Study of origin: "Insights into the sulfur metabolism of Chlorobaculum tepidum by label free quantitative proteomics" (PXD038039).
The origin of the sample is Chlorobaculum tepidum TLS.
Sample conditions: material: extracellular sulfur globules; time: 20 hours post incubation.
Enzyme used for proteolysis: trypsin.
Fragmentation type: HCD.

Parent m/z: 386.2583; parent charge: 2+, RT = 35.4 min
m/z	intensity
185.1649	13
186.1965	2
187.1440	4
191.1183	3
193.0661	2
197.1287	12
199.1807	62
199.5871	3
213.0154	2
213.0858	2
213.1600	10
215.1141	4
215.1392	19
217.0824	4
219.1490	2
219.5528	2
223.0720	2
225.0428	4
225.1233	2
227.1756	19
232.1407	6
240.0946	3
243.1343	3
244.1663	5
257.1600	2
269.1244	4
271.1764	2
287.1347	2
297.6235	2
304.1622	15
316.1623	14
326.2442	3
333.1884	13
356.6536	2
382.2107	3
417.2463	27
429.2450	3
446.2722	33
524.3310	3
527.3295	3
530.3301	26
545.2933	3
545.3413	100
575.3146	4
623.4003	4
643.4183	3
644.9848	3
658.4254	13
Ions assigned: 232.1407: y2 +GR; 333.1884: y3 +T; 446.2722: y4 +L; 545.3413: y5 +V; 658.4254: y6 +I; 227.1756: b2 +II; 326.2442: b3 +V; 215.1141: y2-17; 316.1623: y3-17; 429.2450: y4-17; 527.3295: y5-18; 199.1807: a2; 185.1649: IV-28 internal; 187.1440: LT-28 internal; 197.1287: LT-18 internal; 213.1600: IV internal; 215.1392: LT internal
Candidates:
* IIVLTGR: 99%
Elemental formula: C35H66N10O9; Calculated monoisotopic mass: 770.5014 Da; Explained intensity: 70%; Cleavages seen: 5 of 6; From protein: corrinoid adenosyltransferase (btuR, Q8KDV3); Position in protein: 133-139; Protein's organism: Chlorobaculum tepidum; Observed mass: 770.502 Da; Order not shown by the fragments: G6-R7